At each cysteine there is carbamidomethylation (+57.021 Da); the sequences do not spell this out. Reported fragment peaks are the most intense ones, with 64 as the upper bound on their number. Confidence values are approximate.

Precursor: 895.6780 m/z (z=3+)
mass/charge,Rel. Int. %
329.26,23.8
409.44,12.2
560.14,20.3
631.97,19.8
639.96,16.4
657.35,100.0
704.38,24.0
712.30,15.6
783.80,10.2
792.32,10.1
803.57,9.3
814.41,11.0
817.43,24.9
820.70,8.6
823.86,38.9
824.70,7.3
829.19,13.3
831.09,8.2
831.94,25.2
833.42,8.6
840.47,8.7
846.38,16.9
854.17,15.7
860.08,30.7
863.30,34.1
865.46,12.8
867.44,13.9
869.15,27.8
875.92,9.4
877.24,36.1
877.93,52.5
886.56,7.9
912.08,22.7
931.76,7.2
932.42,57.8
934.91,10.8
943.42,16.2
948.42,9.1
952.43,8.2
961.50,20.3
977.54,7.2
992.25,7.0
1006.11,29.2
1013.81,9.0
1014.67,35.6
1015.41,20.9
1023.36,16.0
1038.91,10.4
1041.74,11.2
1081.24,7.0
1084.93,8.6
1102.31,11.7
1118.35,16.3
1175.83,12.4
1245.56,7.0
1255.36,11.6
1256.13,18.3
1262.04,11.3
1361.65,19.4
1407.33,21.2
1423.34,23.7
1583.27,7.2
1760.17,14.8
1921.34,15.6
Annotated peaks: none made
Assignment: unidentified
Measured neutral mass: 2684.012 Da

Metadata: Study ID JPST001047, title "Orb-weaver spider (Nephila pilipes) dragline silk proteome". Derived from Nephila pilipes. Enzyme used for proteolysis: trypsin. The measurements were made on LTQ Orbitrap. Fragment m/z values are accurate only to about 0.5.